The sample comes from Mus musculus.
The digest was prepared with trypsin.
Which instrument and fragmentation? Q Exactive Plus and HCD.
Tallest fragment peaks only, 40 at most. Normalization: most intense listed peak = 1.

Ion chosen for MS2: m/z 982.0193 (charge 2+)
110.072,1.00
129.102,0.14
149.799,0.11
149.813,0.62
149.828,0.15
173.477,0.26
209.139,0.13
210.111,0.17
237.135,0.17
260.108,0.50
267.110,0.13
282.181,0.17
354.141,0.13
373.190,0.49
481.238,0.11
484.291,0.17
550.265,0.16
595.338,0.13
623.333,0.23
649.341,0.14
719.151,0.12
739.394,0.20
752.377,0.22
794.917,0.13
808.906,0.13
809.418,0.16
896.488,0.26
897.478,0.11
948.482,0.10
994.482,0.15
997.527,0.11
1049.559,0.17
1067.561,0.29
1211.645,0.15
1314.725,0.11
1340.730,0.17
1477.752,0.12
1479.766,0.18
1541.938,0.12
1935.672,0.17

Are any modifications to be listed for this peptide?
Yes. The peptide carries the following: carbamidomethylation on C2 and hydroxyisobutyrylation on K7.

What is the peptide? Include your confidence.
VC[+57.0215]LLHEK[+86.0368]TPVSEHVTK
Confidence: 0.90

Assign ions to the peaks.
484.291 y4, 896.488 y8, 997.527 y9, 1211.645 y10, 1340.730 y11, 1477.752 y12, 739.394 y12++, 260.108 b2, 373.190 b3, 623.333 b5, 752.377 b6, 1067.561 b8, 1479.766 b12, 808.906 b13++, 129.102 y1-H2O, 948.482 b7-H2O, 1049.559 b8-H2O, 595.338 a5, 209.139 int HV-CO, 237.135 int HV, 267.110 int HE, 354.141 int SEH, 550.265 int PVSEH, 110.072 imm H